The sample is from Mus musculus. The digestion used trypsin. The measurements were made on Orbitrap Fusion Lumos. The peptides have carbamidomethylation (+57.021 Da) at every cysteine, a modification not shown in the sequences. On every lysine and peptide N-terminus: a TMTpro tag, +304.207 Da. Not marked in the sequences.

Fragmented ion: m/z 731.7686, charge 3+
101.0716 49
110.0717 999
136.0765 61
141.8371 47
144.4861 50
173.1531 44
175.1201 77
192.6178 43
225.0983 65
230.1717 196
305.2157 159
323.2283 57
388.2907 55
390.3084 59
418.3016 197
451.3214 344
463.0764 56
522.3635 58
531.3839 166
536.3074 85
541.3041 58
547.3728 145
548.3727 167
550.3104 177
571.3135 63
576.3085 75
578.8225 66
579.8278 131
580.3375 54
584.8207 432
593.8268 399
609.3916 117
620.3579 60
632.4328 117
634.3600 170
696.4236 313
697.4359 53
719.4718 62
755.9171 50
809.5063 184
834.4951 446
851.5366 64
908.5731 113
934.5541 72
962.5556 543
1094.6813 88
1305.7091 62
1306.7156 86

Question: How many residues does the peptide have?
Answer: 15 residues long.

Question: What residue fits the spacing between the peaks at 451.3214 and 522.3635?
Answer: It works out to 71.0421, which fits alanine (A) (residue mass 71.0371).

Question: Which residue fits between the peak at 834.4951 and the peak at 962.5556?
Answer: The gap is 128.0605, which matches glutamine (Q), residue mass 128.0586.

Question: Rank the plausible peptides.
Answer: ILTSDQHSVVISSAK
P(correct): 0.99

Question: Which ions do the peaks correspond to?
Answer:
m/z 101.0716: immonium Q
m/z 110.0717: immonium H
m/z 225.0983: internal-HS
m/z 305.2157: whole tag
m/z 390.3084: a_1
m/z 418.3016: b_1
m/z 451.3214: y_1
m/z 522.3635: y_2
m/z 531.3839: b_2
m/z 541.3041: b_7-H2O^2
m/z 550.3104: b_7^2
m/z 584.8207: b_8-H2O^2
m/z 593.8268: b_8^2
m/z 609.3916: y_3
m/z 632.4328: b_3
m/z 634.3600: b_9-H2O^2
m/z 696.4236: y_4
m/z 719.4718: b_4
m/z 809.5063: y_5
m/z 834.4951: b_5
m/z 908.5731: y_6
m/z 934.5541: a_6
m/z 962.5556: b_6
m/z 1094.6813: y_8

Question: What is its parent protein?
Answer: Diacylglycerol kinase delta (Dgkd, E9PUQ8), residues 491 to 505.